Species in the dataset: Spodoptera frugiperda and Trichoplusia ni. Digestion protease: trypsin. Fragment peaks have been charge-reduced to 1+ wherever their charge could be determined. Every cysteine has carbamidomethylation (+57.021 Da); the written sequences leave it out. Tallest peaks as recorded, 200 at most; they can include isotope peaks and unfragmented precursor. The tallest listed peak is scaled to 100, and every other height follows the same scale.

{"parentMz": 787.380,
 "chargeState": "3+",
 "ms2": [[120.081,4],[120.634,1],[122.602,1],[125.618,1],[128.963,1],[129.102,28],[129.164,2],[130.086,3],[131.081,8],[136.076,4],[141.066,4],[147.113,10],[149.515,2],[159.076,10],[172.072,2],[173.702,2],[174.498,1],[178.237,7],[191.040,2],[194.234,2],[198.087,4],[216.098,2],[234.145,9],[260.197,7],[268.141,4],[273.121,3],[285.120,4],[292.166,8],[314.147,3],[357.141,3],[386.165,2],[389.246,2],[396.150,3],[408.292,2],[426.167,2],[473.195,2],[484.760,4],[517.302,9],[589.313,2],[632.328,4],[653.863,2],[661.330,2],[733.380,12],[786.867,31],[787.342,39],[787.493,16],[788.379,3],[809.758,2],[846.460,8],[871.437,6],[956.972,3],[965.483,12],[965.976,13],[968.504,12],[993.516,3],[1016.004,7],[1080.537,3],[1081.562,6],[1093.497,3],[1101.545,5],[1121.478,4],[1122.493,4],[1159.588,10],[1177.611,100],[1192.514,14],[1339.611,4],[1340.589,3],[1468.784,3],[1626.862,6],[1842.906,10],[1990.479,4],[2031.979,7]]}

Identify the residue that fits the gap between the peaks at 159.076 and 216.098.
For a gap of 57.022, the match is glycine (G), with residue mass 57.021.

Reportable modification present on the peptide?
No modifications to list.

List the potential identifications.
GTGNTSTDGTYKPSFLTDQELK - confident

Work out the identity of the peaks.
147.113 y1
260.197 y2
389.246 y3
517.302 y4
632.328 y5
733.380 y6
846.460 y7
993.516 y8
1080.537 y9
1177.611 y10
589.313 y10²⁺
1468.784 y12
1626.862 y14
871.437 y15²⁺
1842.906 y16
965.483 y17²⁺
1016.004 y18²⁺
1101.545 y20²⁺
159.076 b2
216.098 b3
129.102 y1-H2O
130.086 y1-NH3
1159.588 y10-H2O
956.972 y17-NH3²⁺
141.066 b2-H2O
198.087 b3-H2O
131.081 a2
172.072 int GN
273.121 int TGN
292.166 int YK
120.081 imm(F)
136.076 imm(Y)